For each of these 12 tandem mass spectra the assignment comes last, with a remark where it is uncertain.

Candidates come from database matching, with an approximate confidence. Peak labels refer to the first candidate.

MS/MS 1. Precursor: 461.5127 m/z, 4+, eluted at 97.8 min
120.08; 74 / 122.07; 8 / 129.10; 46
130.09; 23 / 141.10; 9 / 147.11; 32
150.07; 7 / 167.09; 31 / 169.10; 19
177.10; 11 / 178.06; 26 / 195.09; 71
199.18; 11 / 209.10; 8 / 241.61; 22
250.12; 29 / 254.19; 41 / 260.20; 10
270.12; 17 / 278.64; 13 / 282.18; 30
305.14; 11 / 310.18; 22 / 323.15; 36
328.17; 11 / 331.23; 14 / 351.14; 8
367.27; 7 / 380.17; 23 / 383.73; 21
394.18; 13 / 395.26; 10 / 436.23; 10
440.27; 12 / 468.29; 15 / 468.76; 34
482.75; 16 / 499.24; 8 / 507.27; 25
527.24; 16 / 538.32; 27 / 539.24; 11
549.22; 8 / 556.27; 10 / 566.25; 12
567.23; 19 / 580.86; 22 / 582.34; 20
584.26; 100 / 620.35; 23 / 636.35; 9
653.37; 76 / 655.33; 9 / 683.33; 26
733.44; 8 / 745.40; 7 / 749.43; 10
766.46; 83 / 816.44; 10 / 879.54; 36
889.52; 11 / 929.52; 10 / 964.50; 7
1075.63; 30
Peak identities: 147.11: y1 +K | 260.20: y2 +I | 331.23: y3 +A | 468.29: y4 +H | 582.34: y5 +N | 653.37: y6 +A | 766.46: y7 +L | 383.73: y7 2+ | 879.54: y8 +I | 440.27: y8 2+ | 580.86: y11 2+ +LS[Dehydrated]V | 195.09: b2 +GH | 323.15: b3 +Q | 380.17: b4 +G | 527.24: b5 +F | 584.26: b6 +G | 683.33: b7 +V | 964.50: b10 +LS[Dehydrated]V | 482.75: b10 2+ | 129.10: y1-H2O | 130.09: y1-NH3 | 636.35: y6-NH3 | 749.43: y7-NH3 | 305.14: b3-H2O | 566.25: b6-H2O | 567.23: b6-NH3 | 167.09: a2 | 499.24: a5 | 141.10: internal S[Dehydrated]V-CO | 169.10: internal S[Dehydrated]V | 209.10: internal HA | 282.18: internal VLS[Dehydrated] | 394.18: internal ANHA | 395.26: internal LS[Dehydrated]VI | 436.23: internal LANH | 120.08: Imm-F
Proposed peptides:
1. GHQGFGVLS[Dehydrated]VILANHAIK [fairly high, 85%]
2. none of these [very low, 15%]

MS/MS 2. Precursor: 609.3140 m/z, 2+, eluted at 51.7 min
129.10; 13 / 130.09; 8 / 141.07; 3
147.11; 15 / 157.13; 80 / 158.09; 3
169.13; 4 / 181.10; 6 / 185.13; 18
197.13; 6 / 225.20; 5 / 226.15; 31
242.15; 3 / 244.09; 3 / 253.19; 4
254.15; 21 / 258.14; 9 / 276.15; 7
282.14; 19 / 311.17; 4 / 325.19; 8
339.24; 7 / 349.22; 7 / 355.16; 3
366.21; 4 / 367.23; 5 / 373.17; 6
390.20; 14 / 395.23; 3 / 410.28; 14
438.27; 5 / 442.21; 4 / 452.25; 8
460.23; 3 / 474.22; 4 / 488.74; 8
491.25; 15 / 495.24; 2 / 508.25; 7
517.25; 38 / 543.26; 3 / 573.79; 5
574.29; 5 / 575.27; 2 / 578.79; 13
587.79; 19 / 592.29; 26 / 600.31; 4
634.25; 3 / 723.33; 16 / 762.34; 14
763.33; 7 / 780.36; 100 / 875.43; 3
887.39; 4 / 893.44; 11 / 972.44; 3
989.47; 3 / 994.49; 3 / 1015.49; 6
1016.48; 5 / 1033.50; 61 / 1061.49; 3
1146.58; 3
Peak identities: 147.11: y1 +K | 276.15: y2 +E | 390.20: y3 +N | 491.25: y4 +T | 592.29: y5 +T | 723.33: y6 +M | 780.36: y7 +G | 893.44: y8 +L | 488.74: y9 2+ +T[Dehydrated] | 1033.50: y10 +G | 517.25: y10 2+ | 1146.58: y11 +L | 573.79: y11 2+ | 185.13: b2 +AL | 242.15: b3 +G | 325.19: b4 +T[Dehydrated] | 438.27: b5 +L | 129.10: y1-H2O | 130.09: y1-NH3 | 258.14: y2-H2O | 373.17: y3-NH3 | 474.22: y4-NH3 | 574.29: y5-H2O | 575.27: y5-NH3 | 762.34: y7-H2O | 763.33: y7-NH3 | 875.43: y8-H2O | 1015.49: y10-H2O | 1016.48: y10-NH3 | 508.25: y10-H2O 2+ | 157.13: a2 | 410.28: a5 | 600.31: prec-H2O 2+ | 141.07: internal GT[Dehydrated] | 169.13: internal T[Dehydrated]L-CO | 197.13: internal T[Dehydrated]L | 244.09: internal NE | 254.15: internal LGT[Dehydrated] | 311.17: internal GT[Dehydrated]LG | 367.23: internal LGT[Dehydrated]L
Proposed peptides:
1. ALGT[Dehydrated]LGMTTNEK [fairly high, 90%]

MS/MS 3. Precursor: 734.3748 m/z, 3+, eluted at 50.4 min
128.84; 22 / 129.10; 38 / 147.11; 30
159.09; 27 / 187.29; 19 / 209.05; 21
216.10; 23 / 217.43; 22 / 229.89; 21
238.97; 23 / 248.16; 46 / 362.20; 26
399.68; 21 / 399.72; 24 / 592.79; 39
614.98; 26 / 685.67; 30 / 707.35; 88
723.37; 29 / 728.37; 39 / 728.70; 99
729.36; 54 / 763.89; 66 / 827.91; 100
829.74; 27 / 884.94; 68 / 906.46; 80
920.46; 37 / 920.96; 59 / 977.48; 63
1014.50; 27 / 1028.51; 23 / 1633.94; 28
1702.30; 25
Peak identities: 147.11: y1 +K | 248.16: y2 +T | 362.20: y3 +N | 592.79: b9 2+ | 707.35: b12 2+ +SAA | 763.89: b13 2+ +L | 827.91: b14 2+ +Q | 884.94: b15 2+ +N | 920.46: b16 2+ +A | 977.48: b17 2+ +N | 129.10: y1-H2O | 728.37: prec-H2O 3+ | 728.70: prec-NH3 3+ | 216.10: internal NT | 159.09: Imm-W | 920.96: b16 2+ isotope
Proposed peptides:
1. LARGREEWE[Carbamidomethyl]SAALQNANTK [very low, 10%]
2. LARGRE[Carbamidomethyl]EWESAALQNANTK [very low, 10%]
3. LARGREE[Carbamidomethyl]WESAALQNANTK [very low, 10%]
4. none of these [medium, 70%]

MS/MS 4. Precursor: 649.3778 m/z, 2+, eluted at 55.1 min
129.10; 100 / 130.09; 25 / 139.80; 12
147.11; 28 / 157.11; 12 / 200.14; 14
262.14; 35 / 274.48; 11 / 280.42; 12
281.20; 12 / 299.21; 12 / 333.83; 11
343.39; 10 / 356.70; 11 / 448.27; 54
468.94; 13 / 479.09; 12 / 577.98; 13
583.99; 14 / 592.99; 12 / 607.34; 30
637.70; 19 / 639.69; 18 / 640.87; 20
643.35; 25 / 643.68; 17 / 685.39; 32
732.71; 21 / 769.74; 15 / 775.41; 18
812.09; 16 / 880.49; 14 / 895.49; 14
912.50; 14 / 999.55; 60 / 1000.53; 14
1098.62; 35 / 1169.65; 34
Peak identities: 147.11: y1 +K | 262.14: y2 +D | 685.39: y6 | 912.50: y8 +NI | 999.55: y9 +S | 1098.62: y10 +V | 1169.65: y11 +A | 200.14: b2 +KA | 299.21: b3 +V | 129.10: y1-H2O | 130.09: y1-NH3 | 895.49: y8-NH3 | 281.20: b3-H2O | 640.87: prec-NH3 2+
Proposed peptides:
1. KAVSNINT[Dehydrated]LLDK [medium, 80%]
2. none of these [very low, 20%]

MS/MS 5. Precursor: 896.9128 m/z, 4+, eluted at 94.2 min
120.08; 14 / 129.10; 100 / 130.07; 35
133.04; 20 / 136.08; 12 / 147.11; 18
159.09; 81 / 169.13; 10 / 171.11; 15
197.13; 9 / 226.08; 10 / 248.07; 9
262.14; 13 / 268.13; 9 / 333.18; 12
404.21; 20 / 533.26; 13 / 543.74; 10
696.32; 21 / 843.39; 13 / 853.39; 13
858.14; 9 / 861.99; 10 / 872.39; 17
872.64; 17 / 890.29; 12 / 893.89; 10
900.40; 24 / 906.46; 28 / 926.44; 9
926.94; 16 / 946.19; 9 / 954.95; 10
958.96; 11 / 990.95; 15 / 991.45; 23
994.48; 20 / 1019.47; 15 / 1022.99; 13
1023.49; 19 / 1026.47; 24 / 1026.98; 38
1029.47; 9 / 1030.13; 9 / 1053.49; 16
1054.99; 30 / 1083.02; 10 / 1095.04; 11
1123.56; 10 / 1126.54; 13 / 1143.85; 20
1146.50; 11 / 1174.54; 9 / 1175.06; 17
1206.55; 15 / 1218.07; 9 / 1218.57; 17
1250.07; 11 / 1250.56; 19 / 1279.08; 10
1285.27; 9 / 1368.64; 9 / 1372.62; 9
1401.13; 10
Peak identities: -
Proposed peptides: unidentified

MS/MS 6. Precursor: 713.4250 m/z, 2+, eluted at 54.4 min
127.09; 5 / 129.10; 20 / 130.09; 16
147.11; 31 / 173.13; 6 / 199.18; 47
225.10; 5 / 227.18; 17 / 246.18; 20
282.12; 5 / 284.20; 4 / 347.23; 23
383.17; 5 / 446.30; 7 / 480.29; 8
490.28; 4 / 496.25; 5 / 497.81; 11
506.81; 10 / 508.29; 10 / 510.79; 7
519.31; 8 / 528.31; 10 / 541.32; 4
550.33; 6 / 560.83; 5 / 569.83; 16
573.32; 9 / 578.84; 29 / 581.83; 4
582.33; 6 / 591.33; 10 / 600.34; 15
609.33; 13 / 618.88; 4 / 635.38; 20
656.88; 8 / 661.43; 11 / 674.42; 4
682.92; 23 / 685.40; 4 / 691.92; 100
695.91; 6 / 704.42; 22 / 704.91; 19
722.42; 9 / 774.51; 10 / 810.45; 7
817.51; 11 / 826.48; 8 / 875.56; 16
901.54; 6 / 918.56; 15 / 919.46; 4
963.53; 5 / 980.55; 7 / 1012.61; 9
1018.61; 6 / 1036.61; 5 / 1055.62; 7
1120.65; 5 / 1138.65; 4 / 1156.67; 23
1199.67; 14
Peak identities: 147.11: y1 +K | 246.18: y2 +V | 347.23: y3 +T | 446.30: y4 +V | 704.42: y6 +SK[Carbamyl] | 817.51: y7 +I | 918.56: y8 +T | 1055.62: y9 +H | 528.31: y9 2+ | 1199.67: y11 +GS | 600.34: y11 2+ | 656.88: y12 2+ +I | 227.18: b2 +LI | 284.20: b3 +G | 508.29: b5 +SH | 609.33: b6 +T | 722.42: b7 +I | 980.55: b9 +SK[Carbamyl] | 129.10: y1-H2O | 130.09: y1-NH3 | 901.54: y8-NH3 | 519.31: y9-H2O 2+ | 490.28: b5-H2O | 963.53: b9-NH3 | 581.83: b11-H2O 2+ | 582.33: b11-NH3 2+ | 199.18: a2 | 480.29: a5 | 704.91: prec-NH3 2+ | 225.10: internal SH | 282.12: internal GSH | 383.17: internal GSHT
Proposed peptides:
1. LIGSHTISK[Carbamyl]VTVK [fairly high, 90%]

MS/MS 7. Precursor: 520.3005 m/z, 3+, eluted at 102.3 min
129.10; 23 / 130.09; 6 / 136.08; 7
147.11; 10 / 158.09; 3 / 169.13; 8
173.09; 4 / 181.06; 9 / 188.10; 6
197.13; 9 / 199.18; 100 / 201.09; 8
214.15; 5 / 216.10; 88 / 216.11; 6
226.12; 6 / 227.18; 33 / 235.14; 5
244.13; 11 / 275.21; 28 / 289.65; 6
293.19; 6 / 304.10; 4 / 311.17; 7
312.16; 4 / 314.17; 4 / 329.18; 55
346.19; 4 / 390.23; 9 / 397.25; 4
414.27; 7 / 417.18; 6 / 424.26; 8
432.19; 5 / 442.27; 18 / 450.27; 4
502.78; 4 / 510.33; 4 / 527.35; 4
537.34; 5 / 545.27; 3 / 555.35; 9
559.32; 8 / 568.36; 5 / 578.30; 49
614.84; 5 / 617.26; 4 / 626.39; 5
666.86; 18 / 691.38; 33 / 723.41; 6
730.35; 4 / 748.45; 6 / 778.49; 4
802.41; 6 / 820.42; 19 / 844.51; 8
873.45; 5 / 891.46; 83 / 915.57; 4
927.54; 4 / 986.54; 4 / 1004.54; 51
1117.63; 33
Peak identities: 147.11: y1 +K | 275.21: y2 +K | 390.23: y3 +D | 578.30: y5 +GM | 289.65: y5 2+ | 691.38: y6 +L | 346.19: y6 2+ | 820.42: y7 +E | 891.46: y8 +A | 1004.54: y9 +I | 502.78: y9 2+ | 1117.63: y10 +L | 559.32: y10 2+ | 666.86: y12 2+ +SQ | 723.41: y13 2+ +L | 227.18: b2 +LL | 442.27: b4 +SQ | 555.35: b5 +L | 129.10: y1-H2O | 130.09: y1-NH3 | 802.41: y7-H2O | 873.45: y8-H2O | 986.54: y9-H2O | 614.84: y11-NH3 2+ | 424.26: b4-H2O | 537.34: b5-H2O | 199.18: a2 | 414.27: a4 | 527.35: a5 | 173.09: internal AE-CO | 188.10: internal SQ-CO | 201.09: internal AE | 216.10: internal SQ | 244.13: internal DK | 304.10: internal GMD | 311.17: internal LSQ-H2O | 314.17: internal IAE | 329.18: internal LSQ | 417.18: internal LGMD | 432.19: internal GMDK
Proposed peptides:
1. LLSQLIAELGMDKK [high, 99%]

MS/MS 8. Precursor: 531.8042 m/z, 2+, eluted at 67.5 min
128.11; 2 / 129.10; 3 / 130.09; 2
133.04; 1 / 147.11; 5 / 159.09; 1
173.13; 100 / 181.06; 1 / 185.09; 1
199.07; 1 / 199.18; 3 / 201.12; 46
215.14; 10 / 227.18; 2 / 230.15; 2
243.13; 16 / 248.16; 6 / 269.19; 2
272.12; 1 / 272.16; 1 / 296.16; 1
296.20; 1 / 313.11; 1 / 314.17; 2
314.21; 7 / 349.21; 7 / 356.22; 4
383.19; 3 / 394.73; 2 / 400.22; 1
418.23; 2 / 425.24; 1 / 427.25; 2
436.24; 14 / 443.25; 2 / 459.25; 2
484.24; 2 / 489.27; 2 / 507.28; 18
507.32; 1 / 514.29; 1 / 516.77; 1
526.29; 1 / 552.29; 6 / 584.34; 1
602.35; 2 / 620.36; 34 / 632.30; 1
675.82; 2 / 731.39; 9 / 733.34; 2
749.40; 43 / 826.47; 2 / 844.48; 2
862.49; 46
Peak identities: 147.11: y1 +K | 248.16: y2 +T | 349.21: y3 +T | 436.24: y4 +S | 507.28: y5 +A | 620.36: y6 +L | 749.40: y7 +E | 862.49: y8 +L | 201.12: b2 +SL | 314.21: b3 +L | 443.25: b4 +E | 129.10: y1-H2O | 130.09: y1-NH3 | 230.15: y2-H2O | 418.23: y4-H2O | 489.27: y5-H2O | 602.35: y6-H2O | 731.39: y7-H2O | 844.48: y8-H2O | 296.20: b3-H2O | 425.24: b4-H2O | 173.13: a2 | 199.18: internal LL-CO | 215.14: internal LE-CO | 227.18: internal LL | 243.13: internal LE | 272.16: internal LAS | 296.16: internal ELA-H2O | 314.17: internal ELA | 356.22: internal LLE | 427.25: internal LELA
Proposed peptides:
1. SLLELASTTK [high, 99%]

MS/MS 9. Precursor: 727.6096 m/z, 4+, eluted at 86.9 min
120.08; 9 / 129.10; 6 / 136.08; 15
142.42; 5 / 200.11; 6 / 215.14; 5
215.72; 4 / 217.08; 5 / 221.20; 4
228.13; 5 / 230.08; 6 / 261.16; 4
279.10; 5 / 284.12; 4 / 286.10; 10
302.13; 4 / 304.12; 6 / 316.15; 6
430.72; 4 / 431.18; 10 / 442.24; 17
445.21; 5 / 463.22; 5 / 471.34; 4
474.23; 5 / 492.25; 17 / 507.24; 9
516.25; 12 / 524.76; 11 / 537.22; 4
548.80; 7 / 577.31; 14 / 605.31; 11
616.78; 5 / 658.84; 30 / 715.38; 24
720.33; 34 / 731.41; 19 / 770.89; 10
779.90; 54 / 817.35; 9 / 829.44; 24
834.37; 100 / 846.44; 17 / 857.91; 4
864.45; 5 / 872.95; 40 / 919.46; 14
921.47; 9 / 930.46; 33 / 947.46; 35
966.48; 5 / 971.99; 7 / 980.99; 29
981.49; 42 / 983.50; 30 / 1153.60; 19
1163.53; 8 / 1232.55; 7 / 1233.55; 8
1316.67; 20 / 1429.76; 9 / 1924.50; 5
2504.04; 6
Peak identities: 261.16: y2 +NK | 731.41: y6 | 846.44: y7 +D | 983.50: y8 +H | 492.25: y8 2+ | 548.80: y9 2+ +I | 1153.60: y10 +G | 577.31: y10 2+ | 1316.67: y11 +Y | 658.84: y11 2+ | 1429.76: y12 +I | 715.38: y12 2+ | 779.90: y13 2+ +E | 829.44: y14 2+ +V | 872.95: y15 2+ +S | 930.46: y16 2+ +D | 980.99: y17 2+ +T | 200.11: b1 +[Carbamyl]-R | 442.24: b3 +LE | 605.31: b4 +Y | 720.33: b5 +D | 834.37: b6 +N | 947.46: b7 +L | 474.23: b7 2+ | 524.76: b8 2+ +T | 1163.53: b9 +D | 129.10: y1-H2O | 966.48: y8-NH3 | 770.89: y13-H2O 2+ | 864.45: y15-NH3 2+ | 921.47: y16-H2O 2+ | 971.99: y17-H2O 2+ | 817.35: b6-NH3 | 516.25: b8-NH3 2+ | 1232.55: b10-H2O | 616.78: b10-H2O 2+ | 919.46: a7 | 215.14: internal LT | 217.08: internal TD | 228.13: internal NL | 230.08: internal DN | 279.10: internal YD | 284.12: internal DSV-H2O | 286.10: internal TDS-H2O | 302.13: internal DSV | 304.12: internal TDS | 316.15: internal SVE | 431.18: internal DSVE | 463.22: internal EIYG | 136.08: Imm-Y | 981.49: y17 2+ isotope | 1233.55: b10-H2O isotope
Proposed peptides:
1. [Carbamyl]-RLEYDNLTDSVEIYGIHDSRLNNK [medium, 80%]
2. none of these [very low, 20%]

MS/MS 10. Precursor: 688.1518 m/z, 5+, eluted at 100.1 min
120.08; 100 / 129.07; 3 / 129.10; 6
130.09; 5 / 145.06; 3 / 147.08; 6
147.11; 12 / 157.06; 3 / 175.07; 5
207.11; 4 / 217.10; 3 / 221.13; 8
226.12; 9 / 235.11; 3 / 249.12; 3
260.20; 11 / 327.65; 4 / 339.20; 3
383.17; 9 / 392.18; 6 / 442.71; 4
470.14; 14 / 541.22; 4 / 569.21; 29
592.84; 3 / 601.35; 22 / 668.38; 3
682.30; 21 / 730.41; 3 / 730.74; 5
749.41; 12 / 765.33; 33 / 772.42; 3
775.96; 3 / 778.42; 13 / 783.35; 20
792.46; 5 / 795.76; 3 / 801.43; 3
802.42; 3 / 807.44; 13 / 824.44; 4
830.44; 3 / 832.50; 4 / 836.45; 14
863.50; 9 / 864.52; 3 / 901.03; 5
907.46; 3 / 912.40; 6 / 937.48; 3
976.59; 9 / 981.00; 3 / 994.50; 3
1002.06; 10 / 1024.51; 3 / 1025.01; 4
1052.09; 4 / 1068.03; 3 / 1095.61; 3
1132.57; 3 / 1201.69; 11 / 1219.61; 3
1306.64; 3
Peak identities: 147.11: y1 +K | 260.20: y2 +I | 792.46: y7 | 863.50: y8 +A | 976.59: y9 +L | 1201.69: y11 +PQ | 601.35: y11 2+ | 775.96: y14 2+ +VLH | 832.50: y15 2+ +L | 901.03: y16 2+ +H | 1002.06: y18 2+ +SD | 668.38: y18 3+ | 730.41: y20 3+ +SV | 749.41: y21 3+ +G | 778.42: y22 3+ +S | 807.44: y23 3+ +S | 836.45: y24 3+ +S | 470.14: b3 +[Carbamidomethyl]-DC[Carbamidomethyl]H | 569.21: b4 +V | 682.30: b5 +L | 783.35: b6 +T | 392.18: b6 2+ | 129.10: y1-H2O | 130.09: y1-NH3 | 592.84: y11-NH3 2+ | 765.33: b6-H2O | 383.17: b6-H2O 2+ | 912.40: b7-H2O | 145.06: a1 | 541.22: a4 | 147.08: internal SS-CO | 157.06: internal SS-H2O | 175.07: internal SS | 207.11: internal FS-CO | 217.10: internal FS-H2O | 221.13: internal TF-CO | 226.12: internal PQ | 235.11: internal FS | 249.12: internal TF | 339.20: internal PQL | 120.08: Imm-F | 730.74: y20 3+ isotope
Proposed peptides:
1. [Carbamidomethyl]-DC[Carbamidomethyl]HVLTFSSSGSVSDHLVLHPQLATGNFIIK [medium, 65%]
2. DC[Carbamidomethyl]H[Carbamidomethyl]VLTFSSSGSVSDHLVLHPQLATGNFIIK [very low, 10%]
3. none of these [very low, 25%]

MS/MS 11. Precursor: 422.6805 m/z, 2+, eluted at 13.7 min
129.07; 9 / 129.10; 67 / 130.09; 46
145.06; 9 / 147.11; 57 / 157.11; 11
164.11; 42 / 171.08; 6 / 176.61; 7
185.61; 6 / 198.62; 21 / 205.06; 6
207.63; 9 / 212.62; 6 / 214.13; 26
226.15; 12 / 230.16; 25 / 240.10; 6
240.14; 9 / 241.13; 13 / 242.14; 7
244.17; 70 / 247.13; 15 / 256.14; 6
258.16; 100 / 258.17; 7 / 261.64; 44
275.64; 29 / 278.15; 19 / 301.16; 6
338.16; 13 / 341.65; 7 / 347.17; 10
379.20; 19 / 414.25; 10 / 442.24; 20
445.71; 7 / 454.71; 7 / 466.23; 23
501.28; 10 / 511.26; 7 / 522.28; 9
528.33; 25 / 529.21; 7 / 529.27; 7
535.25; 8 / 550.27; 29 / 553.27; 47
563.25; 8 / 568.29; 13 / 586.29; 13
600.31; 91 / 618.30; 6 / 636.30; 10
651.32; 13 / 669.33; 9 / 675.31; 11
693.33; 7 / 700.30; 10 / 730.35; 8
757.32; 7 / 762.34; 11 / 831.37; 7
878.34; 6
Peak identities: 147.11: y1 +K | 278.15: y2 +M | 379.20: y3 +T | 466.23: y4 +S | 553.27: y5 +S | 700.30: y6 +M[Oxidation] | 757.32: y7 +G | 145.06: b2 +SG | 129.10: y1-H2O | 130.09: y1-NH3 | 535.25: y5-H2O | 636.30: y6-CH4SO | 341.65: y6-H2O 2+ | 693.33: y7-CH4SO
Proposed peptides:
1. SGM[Oxidation]SSTMK [high, 99%]

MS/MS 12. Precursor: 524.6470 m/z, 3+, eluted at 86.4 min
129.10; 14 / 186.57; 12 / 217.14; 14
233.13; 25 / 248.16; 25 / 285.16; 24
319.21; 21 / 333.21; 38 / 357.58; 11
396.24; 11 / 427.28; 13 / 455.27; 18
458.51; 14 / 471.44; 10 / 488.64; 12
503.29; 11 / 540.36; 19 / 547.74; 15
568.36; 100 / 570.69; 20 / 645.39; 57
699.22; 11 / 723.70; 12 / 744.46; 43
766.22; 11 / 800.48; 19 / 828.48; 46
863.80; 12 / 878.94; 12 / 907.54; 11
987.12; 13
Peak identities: 248.16: y2 +TK | 645.39: y6 | 744.46: y7 +V | 907.54: y8 +Y | 455.27: b5 | 568.36: b6 +L | 333.21: b7 2+ +P | 828.48: b8 +Y | 129.10: y1-H2O | 427.28: a5 | 540.36: a6 | 800.48: a8 | 285.16: internal GNL
Proposed peptides:
1. AARGVLPYVGNLITK [fairly high, 90%]

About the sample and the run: Digested with trypsin. Fragmentation was carried out by HCD, with Orbitrap Exploris 480 as the instrument.